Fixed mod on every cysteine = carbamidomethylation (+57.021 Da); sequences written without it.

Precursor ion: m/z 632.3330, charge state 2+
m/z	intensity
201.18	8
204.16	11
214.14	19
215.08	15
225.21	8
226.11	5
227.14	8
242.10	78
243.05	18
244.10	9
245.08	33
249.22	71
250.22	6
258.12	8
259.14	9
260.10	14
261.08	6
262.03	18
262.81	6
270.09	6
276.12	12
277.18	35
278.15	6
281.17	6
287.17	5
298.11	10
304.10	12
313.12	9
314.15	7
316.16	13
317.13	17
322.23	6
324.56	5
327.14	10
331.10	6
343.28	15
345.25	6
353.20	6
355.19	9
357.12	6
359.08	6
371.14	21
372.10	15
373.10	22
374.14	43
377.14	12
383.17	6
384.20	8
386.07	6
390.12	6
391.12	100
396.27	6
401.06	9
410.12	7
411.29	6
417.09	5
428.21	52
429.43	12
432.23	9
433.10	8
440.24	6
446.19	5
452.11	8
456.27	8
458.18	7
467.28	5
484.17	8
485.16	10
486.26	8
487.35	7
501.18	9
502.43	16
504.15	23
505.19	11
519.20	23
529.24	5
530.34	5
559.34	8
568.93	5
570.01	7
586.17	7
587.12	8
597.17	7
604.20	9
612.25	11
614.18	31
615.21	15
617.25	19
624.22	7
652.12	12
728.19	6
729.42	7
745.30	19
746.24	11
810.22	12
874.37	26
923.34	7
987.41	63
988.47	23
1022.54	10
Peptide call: YILEQLAEER (very strong, 99%)
Modified residues: none
Error: +0.6 ppm
Explained intensity: 27%
Backbone bonds with an ion: 7 of 9
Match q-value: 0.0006
Taxon: Bacillus subtilis
Precursor neutral mass: 1262.651 Da
Order not fixed by the main ion series: Y1-I2, E9-R10
Peak annotations: 249.22 [a2]; 259.14 [b2-H2O]; 277.18 [b2]; 304.10 [y2]; 373.10 [y6²⁺ or b3-NH3]; 390.12 [b3]; 433.10 [y3]; 501.18 [b4-H2O]; 504.15 [y4]; 519.20 [b4]; 617.25 [y5]; 745.30 [y6]; 746.24 [y6 13C]; 874.37 [y7]; 987.41 [y8]; 988.47 [y8 13C]

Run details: Organism: Bacillus subtilis subsp. subtilis NCIB 3610 = ATCC 6051 = DSM 10. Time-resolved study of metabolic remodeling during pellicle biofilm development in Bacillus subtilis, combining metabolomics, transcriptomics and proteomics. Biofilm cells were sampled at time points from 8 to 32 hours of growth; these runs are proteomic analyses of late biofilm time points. Recorded for this sample: strain: NCIB 3610; material: pellicle biofilm cells; time: 32 h. For digestion, trypsin was used. The fragmentation method was HCD. Low-resolution MS/MS; allow 0.5 m/z on fragment masses.